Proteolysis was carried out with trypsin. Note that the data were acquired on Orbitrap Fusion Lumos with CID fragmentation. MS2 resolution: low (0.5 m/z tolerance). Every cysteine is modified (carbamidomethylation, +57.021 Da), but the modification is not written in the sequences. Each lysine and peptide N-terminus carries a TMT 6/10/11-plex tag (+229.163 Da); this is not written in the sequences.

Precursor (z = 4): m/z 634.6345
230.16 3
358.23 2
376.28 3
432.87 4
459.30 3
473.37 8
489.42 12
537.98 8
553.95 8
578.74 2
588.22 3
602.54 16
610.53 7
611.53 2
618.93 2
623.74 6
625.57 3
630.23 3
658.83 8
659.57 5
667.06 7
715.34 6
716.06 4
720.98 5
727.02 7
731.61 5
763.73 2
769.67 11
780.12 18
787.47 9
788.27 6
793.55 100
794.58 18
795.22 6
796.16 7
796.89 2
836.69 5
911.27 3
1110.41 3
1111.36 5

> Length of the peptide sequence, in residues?
The peptide is 13 residues long.

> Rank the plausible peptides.
QKTEEELLEIMKK [high, 99%]

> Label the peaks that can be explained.
ion	m/z
y1	376.28
y3++	432.87
y4++	489.42
y5++	553.95
y6++	610.53
y7++	667.06
y8++	731.61
y9++	796.16
y11++	911.27
b4++	473.37
b5++	537.98
b6++	602.54
b7++	658.83
b9++	780.12
b10++	836.69
y9-NH3++ or y9-H2O++	787.47
prec-H2O++++	630.23

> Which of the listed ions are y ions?
y1, y3, y4, y5, y6, y7, y8, y9 and y11.